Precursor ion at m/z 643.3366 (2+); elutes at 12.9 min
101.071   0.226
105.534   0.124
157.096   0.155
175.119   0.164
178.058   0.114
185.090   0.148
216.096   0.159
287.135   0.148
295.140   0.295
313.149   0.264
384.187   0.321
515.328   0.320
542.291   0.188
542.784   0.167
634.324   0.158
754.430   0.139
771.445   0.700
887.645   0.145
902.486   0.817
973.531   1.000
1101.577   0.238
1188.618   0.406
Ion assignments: 175.12 [y1 +R], 515.33 [y5], 771.45 [y7 +QQ], 902.49 [y8 +M], 973.53 [y9 +A], 1101.58 [y10 +Q], 1188.62 [y11 +S], 185.09 [b2 +PS], 313.15 [b3 +Q], 384.19 [b4 +A], 754.43 [y7-NH3], 542.78 [y10-NH3²⁺], 295.14 [b3-H2O], 157.10 [a2], 634.32 [parent-H2O²⁺], 216.10 [int(SQ)], 287.14 [int(SQA)], 101.07 [immonium Q]
Call: PSQAMQQGGIIR (prob. 99%)
PTMs: none
Chemical formula: C53H92N18O17S
Matched intensity: 91%
Backbone bonds with an ion: 7 of 11
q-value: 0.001
Protein: Large ribosomal subunit protein uL24 (rplX, A0A4P9C847)
Position in protein: 51-62
Measured neutral mass: 1284.659 Da

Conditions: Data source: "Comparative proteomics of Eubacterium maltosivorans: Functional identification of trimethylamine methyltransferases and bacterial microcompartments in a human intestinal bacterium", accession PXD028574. The sample was prepared from Eubacterium maltosivorans. The sample: material: cells; medium: basal medium with 2.5 g/L peptone and 2.5 g/L yeast extract; treatment: carnitine; dose: 20 mM; time: late exponential phase. Digestion was done with trypsin. Setup: Orbitrap Exploris 480, HCD.